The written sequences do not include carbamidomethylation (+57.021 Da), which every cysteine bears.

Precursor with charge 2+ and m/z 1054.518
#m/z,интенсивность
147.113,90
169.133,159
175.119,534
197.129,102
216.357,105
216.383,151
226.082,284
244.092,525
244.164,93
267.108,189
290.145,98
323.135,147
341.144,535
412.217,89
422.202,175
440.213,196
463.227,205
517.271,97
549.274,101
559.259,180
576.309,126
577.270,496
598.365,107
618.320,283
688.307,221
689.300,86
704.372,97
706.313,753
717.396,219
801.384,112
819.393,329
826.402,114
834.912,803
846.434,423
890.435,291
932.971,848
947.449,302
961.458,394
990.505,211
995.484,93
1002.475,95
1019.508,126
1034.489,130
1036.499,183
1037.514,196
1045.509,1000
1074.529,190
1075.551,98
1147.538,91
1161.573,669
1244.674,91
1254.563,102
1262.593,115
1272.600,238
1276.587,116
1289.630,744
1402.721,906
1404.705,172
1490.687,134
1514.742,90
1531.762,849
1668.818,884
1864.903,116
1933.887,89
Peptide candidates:
  [+42.0106]-SNPVHEIQSLDEVTNLDR - good
Modifications: acetylation on the N-terminus; Monoisotopic mass: 2107.0182 Da; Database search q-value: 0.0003; Organism: Mus musculus
Assigned peaks:
| m/z | ion |
|---|---|
| 169.133 | internal PV-CO |
| 175.119 | y1 |
| 197.129 | internal PV |
| 226.082 | b2-H2O |
| 244.092 | b2 |
| 267.108 | internal HE |
| 290.145 | y2 |
| 323.135 | b3-H2O |
| 341.144 | b3 |
| 412.217 | a4 |
| 422.202 | b4-H2O |
| 440.213 | b4 |
| 463.227 | internal PVHE |
| 517.271 | y4 |
| 549.274 | a5 |
| 559.259 | b5-H2O |
| 576.309 | internal PVHEI |
| 577.270 | b5 |
| 618.320 | y5 |
| 688.307 | b6-H2O |
| 704.372 | internal PVHEIQ |
| 706.313 | b6 |
| 717.396 | y6 |
| 801.384 | b7-H2O |
| 819.393 | b7 |
| 826.402 | y14-NH3²⁺ |
| 834.912 | y14²⁺ |
| 846.434 | y7 |
| 932.971 | y16²⁺ |
| 947.449 | b8 |
| 961.458 | y8 |
| 1034.489 | b9 |
| 1045.509 | precursor-H2O²⁺ |
| 1074.529 | y9 |
| 1161.573 | y10 |
| 1262.593 | b11 |
| 1272.600 | y11-NH3 |
| 1289.630 | y11 |
| 1402.721 | y12 |
| 1490.687 | b13 |
| 1514.742 | y13-NH3 |
| 1531.762 | y13 |
| 1668.818 | y14 |
| 1933.887 | b17 |

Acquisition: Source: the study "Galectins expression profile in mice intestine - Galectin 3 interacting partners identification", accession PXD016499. Source species: Mus musculus. Sample conditions: strain: C57BL/6; material: jejunum enterocytes. The digest was prepared with trypsin. The spectra were recorded with HCD fragmentation.